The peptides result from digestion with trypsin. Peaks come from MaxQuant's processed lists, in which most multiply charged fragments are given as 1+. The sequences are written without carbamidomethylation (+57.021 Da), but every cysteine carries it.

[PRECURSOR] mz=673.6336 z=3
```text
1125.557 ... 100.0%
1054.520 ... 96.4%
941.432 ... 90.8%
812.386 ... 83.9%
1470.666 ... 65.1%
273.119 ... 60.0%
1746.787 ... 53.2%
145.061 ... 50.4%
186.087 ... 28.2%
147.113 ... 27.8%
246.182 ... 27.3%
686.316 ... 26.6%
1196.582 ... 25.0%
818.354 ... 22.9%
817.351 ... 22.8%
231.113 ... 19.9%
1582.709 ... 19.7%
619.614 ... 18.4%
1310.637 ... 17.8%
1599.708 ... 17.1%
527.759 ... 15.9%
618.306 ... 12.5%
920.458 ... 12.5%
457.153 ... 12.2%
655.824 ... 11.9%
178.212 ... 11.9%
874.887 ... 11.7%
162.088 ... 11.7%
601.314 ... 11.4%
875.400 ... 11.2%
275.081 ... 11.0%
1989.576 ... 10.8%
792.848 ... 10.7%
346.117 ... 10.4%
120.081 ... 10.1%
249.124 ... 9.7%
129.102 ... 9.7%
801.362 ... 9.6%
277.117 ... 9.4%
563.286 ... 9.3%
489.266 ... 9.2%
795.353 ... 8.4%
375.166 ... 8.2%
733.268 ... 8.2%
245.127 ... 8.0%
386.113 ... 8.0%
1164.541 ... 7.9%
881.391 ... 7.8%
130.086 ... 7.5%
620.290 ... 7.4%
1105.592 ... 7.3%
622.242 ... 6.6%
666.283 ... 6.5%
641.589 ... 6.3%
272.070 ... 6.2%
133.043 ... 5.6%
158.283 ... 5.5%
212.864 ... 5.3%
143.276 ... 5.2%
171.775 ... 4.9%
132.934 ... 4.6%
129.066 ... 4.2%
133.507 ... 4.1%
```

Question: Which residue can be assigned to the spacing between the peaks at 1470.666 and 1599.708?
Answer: The difference is 129.042, which corresponds to glutamate (E), residue mass 129.043.

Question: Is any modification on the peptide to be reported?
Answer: No.

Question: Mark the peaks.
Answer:
ion	m/z
y1 +K	147.113
y2 +V	246.182
y4 +NE	489.266
y5 +E	618.306
y7 +GH	812.386
y8 +E	941.432
y9 +L	1054.520
y9(2+)	527.759
y10 +A	1125.557
y10(2+)	563.286
y11 +A	1196.582
y12 +N	1310.637
y12(2+)	655.824
y13 +C	1470.666
y14 +E	1599.708
y15 +F	1746.787
b2 +SG	145.061
b3 +Q	273.119
y1-18	129.102
y1-17	130.086
y7-17	795.353
a3	245.127
int GQ	186.087
int FE-28	249.124
int CN	275.081
int FE	277.117
int CNA	346.117
Imm-F	120.081
Imm-C(cam)	133.043

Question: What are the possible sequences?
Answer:
* SGQFECNAALEGHENEVK 99%

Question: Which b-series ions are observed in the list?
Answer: b2 and b3.

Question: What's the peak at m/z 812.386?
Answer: Assignment for m/z 812.386: y7, i.e. the last 7 residues (GHENEVK), charge 1+.